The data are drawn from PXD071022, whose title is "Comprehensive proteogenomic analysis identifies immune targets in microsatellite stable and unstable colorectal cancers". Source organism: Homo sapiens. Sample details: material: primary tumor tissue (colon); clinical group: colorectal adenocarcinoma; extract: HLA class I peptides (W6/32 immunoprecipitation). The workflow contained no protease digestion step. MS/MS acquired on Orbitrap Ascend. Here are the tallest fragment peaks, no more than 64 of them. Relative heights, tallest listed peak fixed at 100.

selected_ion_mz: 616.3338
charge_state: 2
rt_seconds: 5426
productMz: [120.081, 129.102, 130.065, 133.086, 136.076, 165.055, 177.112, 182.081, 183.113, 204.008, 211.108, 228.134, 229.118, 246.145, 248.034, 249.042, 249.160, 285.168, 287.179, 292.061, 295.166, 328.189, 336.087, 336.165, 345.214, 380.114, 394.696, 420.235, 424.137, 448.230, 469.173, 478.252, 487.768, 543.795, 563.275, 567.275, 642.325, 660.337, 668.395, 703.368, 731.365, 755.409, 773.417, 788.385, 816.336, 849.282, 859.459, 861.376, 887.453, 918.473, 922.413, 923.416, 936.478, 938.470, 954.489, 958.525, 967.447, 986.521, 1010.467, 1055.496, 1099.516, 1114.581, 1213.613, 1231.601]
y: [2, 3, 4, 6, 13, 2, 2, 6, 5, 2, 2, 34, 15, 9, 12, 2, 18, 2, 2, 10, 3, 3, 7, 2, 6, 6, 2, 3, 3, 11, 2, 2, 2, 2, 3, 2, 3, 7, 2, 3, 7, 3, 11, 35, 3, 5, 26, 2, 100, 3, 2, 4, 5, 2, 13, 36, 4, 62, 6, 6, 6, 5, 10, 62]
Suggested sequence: RQYPWGVVQV
Confidence: 99%
Runners-up: none close
Mods: none; Intensity explained: 58%; Cleavages seen: 7 of 9; Precursor neutral mass: 1230.653 Da
Identified fragments:
* 136.076 = imm. Y
* 228.134 = y2-H2O
* 229.118 = y2-NH3
* 246.145 = y2
* 285.168 = b2
* 328.189 = y3-NH3
* 345.214 = y3
* 394.696 = b6^2
* 420.235 = a3
* 448.230 = b3
* 703.368 = a5
* 731.365 = b5
* 788.385 = b6
* 859.459 = a7
* 887.453 = b7
* 958.525 = a8
* 986.521 = b8
* 1114.581 = b9